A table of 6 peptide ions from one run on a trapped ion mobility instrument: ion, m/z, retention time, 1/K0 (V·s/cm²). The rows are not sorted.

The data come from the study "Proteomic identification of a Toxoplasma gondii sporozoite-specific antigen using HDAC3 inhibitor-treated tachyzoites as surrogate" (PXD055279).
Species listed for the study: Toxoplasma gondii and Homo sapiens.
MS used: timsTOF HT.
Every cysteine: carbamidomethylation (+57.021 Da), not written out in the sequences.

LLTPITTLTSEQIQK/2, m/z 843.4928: 13.4 min, 1/K0 1.129
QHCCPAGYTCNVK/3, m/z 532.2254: 2.8 min, 1/K0 0.839
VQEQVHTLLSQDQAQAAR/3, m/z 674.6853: 6.6 min, 1/K0 0.892
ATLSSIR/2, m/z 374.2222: 3.9 min, 1/K0 0.758
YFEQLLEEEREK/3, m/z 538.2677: 10.3 min, 1/K0 0.848
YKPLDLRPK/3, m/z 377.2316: 4.5 min, 1/K0 0.757